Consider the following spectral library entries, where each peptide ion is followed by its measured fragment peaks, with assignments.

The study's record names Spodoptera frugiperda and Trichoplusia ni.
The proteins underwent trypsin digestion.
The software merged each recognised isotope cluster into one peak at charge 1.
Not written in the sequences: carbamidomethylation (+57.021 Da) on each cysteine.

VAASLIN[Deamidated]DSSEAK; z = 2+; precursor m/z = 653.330
143.119;15 "a2",
147.113;5 "y1",
147.379;5,
147.394;17,
147.417;15,
167.056;5,
171.113;31 "b2",
178.212;20,
183.150;6,
201.124;26 "y2-NH3",
218.150;6 "y2",
221.085;5,
239.097;5,
254.151;9,
282.144;7,
311.175;4 "b4-H2O",
325.187;8,
329.182;8 "b4",
342.018;5,
343.015;6,
353.219;6,
359.030;25,
361.027;33,
369.461;4,
421.192;7,
426.234;36,
431.083;14,
562.047;5,
636.288;6 "y6",
747.311;6,
751.310;100 "y7",
841.874;5,
864.396;73 "y8",
876.361;7,
977.480;8 "y9",
1064.507;7 "y10",
1065.529;8,
1078.443;15,
1135.553;17 "y11",
1136.542;7
Confidence: 0.98

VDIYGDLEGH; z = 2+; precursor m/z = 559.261
110.072;59 "imm. H",
120.081;100,
129.102;39,
130.086;22,
136.076;42 "imm. Y",
143.118;17,
147.113;34,
156.077;47 "y1",
169.097;14,
173.129;33,
174.055;15,
175.119;22,
187.108;20 "a2",
187.144;71,
201.123;38,
213.099;47 "y2",
215.103;28 "b2",
215.138;16,
233.165;58,
249.160;11,
257.140;16,
261.160;25,
272.160;14,
285.136;15,
294.182;11,
317.219;13,
318.145;24,
324.130;10 "y3-H2O",
336.119;11 "internal-YGD",
341.146;14,
342.142;18 "y3",
455.225;14 "y4",
627.269;23 "y6",
640.317;10,
745.441;19,
770.439;29,
790.333;20 "y7",
851.517;13,
857.468;22,
904.421;12
Confidence: 0.99

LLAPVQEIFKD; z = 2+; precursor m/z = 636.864
129.103;12,
141.102;2 "internal-AP-CO",
169.097;3 "internal-AP",
169.134;7 "internal-PV-CO",
178.209;2,
182.129;2,
197.129;5 "internal-PV",
199.181;51 "a2",
210.124;3,
227.176;53 "b2",
258.109;3 "internal-QE",
262.140;8 "y2",
276.171;5 "internal-FK",
298.212;8 "b3",
325.187;7 "internal-PVQ",
339.167;3,
371.193;4 "internal-QEI",
396.227;2 "internal-APVQ",
409.209;6 "y3",
454.230;18 "internal-PVQE",
474.233;2,
479.751;1 "y8-NH3^2",
502.230;3,
522.293;3 "y4",
525.265;6,
539.322;3,
567.315;16 "internal-PVQEI",
610.359;3,
651.337;5 "y5",
714.384;11 "internal-PVQEIF",
757.425;2,
762.369;6 "y6-NH3",
779.395;16 "y6",
785.423;5,
842.482;3,
878.458;11 "y7",
913.518;2,
975.515;100 "y8",
1046.554;63 "y9",
1159.625;5
Confidence: 0.99